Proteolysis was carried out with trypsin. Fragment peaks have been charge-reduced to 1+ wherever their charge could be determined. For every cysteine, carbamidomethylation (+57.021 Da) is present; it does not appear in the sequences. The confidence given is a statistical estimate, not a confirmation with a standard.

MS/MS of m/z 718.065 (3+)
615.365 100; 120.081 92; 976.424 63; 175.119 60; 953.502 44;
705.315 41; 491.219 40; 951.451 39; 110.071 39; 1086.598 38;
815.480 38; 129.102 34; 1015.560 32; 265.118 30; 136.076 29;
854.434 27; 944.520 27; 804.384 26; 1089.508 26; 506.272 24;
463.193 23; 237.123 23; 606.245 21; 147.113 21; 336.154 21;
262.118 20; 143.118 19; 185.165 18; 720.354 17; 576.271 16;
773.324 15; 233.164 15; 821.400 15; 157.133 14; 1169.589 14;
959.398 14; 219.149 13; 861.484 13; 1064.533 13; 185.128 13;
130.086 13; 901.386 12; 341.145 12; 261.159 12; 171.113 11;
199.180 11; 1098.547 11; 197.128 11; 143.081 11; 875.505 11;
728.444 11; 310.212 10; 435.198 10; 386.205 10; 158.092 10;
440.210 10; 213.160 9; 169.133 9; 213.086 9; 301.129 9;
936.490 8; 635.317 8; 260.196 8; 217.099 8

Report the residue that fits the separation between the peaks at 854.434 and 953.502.
The spacing of 99.068 matches valine (V), whose residue mass is 99.068.

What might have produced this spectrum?
GLNTKPDQVIAAESLPVLMR
Certainty: 99%

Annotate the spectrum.
175.119 -> y1, 615.365 -> y5, 728.444 -> y6, 815.480 -> y7, 944.520 -> y8, 1015.560 -> y9, 1086.598 -> y10, 171.113 -> b2, 386.205 -> b4, 854.434 -> b8, 953.502 -> b9, 158.092 -> y1-NH3, 143.118 -> a2, 310.212 -> int. LPV, 341.145 -> int. PDQ

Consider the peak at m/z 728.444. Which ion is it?
Peak at m/z 728.444, assigned y6: the last 6 residues (LPVLMR), charge 1+.

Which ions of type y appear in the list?
y1, y5, y6, y7, y8, y9 and y10.

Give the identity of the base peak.
m/z 615.365 corresponds to y5, i.e. the last 5 residues (PVLMR), charge 1+.